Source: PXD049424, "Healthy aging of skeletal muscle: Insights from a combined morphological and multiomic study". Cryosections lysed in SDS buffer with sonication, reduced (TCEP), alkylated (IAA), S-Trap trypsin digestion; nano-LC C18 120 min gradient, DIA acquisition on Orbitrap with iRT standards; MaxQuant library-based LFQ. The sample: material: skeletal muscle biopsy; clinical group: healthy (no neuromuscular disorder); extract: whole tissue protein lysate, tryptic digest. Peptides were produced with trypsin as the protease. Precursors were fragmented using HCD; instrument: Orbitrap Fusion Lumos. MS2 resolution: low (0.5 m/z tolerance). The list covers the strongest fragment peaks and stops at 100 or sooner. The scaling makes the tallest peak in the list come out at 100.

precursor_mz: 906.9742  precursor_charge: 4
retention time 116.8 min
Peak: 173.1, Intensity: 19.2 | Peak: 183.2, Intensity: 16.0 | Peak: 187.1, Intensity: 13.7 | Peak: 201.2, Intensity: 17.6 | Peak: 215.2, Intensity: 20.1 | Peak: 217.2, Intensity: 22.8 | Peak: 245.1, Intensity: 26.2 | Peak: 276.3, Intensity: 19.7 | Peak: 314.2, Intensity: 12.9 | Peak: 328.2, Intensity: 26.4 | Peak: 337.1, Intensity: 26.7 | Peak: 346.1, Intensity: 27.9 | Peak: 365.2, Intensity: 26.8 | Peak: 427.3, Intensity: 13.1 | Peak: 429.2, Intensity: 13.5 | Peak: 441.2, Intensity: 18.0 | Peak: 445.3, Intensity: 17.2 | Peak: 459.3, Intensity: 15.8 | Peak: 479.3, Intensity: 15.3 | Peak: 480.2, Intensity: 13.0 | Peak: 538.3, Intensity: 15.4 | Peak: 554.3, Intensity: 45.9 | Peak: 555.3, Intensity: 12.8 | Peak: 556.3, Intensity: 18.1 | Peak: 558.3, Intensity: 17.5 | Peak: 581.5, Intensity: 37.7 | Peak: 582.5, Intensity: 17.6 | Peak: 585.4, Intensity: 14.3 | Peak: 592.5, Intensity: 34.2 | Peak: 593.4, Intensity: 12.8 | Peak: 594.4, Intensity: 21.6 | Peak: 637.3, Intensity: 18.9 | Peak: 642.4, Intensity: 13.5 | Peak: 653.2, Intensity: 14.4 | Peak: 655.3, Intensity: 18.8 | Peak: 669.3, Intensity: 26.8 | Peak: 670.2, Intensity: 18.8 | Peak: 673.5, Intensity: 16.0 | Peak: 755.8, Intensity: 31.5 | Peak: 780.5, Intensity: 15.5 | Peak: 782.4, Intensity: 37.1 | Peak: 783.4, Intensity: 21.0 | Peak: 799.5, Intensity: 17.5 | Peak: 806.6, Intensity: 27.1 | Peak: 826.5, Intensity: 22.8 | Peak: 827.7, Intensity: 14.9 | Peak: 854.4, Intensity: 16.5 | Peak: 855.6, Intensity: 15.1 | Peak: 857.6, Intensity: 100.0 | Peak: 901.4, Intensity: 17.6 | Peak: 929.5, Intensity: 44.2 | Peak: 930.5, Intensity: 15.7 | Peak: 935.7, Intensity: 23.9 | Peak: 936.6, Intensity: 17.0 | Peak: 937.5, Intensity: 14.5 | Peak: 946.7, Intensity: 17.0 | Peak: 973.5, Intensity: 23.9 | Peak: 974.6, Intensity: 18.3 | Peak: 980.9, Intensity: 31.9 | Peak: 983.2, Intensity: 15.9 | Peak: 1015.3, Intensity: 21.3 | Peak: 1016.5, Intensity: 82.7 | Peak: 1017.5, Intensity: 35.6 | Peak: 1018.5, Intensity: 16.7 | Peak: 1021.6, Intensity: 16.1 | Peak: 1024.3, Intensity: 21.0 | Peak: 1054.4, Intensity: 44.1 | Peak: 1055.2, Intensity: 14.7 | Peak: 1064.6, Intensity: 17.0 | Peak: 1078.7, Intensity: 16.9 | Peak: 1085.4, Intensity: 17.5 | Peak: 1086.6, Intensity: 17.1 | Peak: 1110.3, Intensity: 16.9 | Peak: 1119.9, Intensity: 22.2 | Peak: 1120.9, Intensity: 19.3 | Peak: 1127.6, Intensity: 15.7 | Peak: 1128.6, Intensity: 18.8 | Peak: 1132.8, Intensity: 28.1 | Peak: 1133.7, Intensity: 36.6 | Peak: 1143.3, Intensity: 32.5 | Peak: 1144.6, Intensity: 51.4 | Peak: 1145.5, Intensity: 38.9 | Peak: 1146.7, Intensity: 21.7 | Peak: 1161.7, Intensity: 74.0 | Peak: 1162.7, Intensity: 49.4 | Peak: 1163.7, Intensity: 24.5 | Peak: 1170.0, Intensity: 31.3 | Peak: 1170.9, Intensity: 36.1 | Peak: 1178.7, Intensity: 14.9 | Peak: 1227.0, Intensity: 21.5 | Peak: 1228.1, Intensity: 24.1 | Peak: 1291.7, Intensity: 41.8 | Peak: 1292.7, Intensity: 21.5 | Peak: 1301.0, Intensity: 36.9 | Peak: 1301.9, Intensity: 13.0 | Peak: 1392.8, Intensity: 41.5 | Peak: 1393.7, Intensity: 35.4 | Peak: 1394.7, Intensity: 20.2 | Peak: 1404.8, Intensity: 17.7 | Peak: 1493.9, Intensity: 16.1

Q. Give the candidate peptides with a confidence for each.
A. EAPGPINFTVFLTMFGEKLKGADPEETILNAFK, confident

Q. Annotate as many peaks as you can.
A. 1161.7 -> y10 | 1162.7 -> y10 iso1 | 1054.4 -> y19 2+ | 581.5 -> y10 2+ | 592.5 -> y5 | 980.9 -> y18 2+ | 1170.0 -> y21 2+ | 806.6 -> y7 | 365.2 -> y3 | 337.1 -> b4-H2O | 935.7 -> y8 | 826.5 -> b8 | 1119.9 -> y20 2+ | 1227.0 -> y22 2+ | 276.3 -> y2-H2O | 173.1 -> a2 | 1404.8 -> y13 | 201.2 -> b2 | 1064.6 -> y9 | 936.6 -> y8 iso1 | 183.2 -> b2-H2O or y3 2+ | 479.3 -> y4 | 827.7 -> b8 iso1 | 593.4 -> y5 iso1

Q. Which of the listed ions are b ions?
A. b2 and b8.

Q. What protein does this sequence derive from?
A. Myosin regulatory light chain 2, ventricular/cardiac muscle isoform (MYL2, P10916), residues 72 to 104.

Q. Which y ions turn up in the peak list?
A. y3, y4, y5, y7, y8, y9, y10, y13, y18, y19, y20, y21 and y22.

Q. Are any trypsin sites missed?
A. 2, namely after K18 and K20.